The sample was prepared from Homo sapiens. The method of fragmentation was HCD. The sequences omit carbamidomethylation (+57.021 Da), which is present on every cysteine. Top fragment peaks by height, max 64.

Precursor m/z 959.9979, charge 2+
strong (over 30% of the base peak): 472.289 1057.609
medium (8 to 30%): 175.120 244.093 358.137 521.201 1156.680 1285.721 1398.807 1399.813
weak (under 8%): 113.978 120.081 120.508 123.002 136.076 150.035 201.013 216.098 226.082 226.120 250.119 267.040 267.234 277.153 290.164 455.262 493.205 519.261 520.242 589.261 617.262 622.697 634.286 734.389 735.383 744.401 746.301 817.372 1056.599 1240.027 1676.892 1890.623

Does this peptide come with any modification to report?
No, none to report.

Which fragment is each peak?
y4 at 472.289, y9 at 1057.609, y11 at 1285.721, b2 at 244.093, b4 at 521.201, b3 at 358.137, y10 at 1156.680, y12 isotope at 1399.813, y12 at 1398.807, y1 at 175.120, y6 at 734.389, immonium Y at 136.076, y4-NH3 at 455.262, b6-NH3 at 746.301, a4 at 493.205, a2 at 216.098, b5 at 634.286, b2-H2O at 226.082, b5-NH3 at 617.262, int(ENYI) at 520.242, immonium F at 120.081

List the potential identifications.
#1 NENYIEVPLIFDPVTR (prob. 99%)